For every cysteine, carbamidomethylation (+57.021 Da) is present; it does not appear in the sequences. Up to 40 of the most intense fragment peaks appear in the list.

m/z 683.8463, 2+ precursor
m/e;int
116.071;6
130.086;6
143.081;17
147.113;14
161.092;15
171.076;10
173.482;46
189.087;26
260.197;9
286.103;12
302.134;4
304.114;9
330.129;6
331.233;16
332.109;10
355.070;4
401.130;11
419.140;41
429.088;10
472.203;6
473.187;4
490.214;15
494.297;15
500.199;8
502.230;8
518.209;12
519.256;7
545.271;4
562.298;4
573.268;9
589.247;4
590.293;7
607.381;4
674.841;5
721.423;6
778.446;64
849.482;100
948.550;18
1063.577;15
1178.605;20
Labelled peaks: 147.113 y(1) +K | 260.197 y(2) +I | 331.233 y(3) +A | 494.297 y(4) +Y | 607.381 y(5) +L | 721.423 y(6) +N | 778.446 y(7) +G | 849.482 y(8) +A | 948.550 y(9) +V | 1063.577 y(10) +D | 1178.605 y(11) +D | 189.087 b(2) +ST | 304.114 b(3) +D | 419.140 b(4) +D | 518.209 b(5) +V | 589.247 b(6) +A | 130.086 y(1)-NH3 | 171.076 b(2)-H2O | 286.103 b(3)-H2O | 401.130 b(4)-H2O | 500.199 b(5)-H2O | 161.092 a(2) | 490.214 a(5) | 674.841 precursor-H2O^2+ | 330.129 internal DDV | 332.109 internal TDD
Best candidate: STDDVAGNLYAIK (confidence 99%)
Chemical formula: C59H95N15O22; Matched intensity: 77%; Bonds covered: 11 of 12; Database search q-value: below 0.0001; Source protein: Photosystem II stability/assembly factor (CHLRE_06g273700v5, A0A2K3DNI1); Protein's organism: Chlamydomonas reinhardtii; Measured neutral mass: 1365.678 Da; Order not shown by the fragments: S1-T2

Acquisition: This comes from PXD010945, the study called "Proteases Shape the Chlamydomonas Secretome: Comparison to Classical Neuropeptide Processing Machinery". Derived from Chlamydomonas reinhardtii. The sample: material: soluble secretome of mating gametes; extract: SDS-PAGE gel slice, tryptic digest. Digestion protease: trypsin. How were the spectra acquired? On Orbitrap Fusion, using HCD.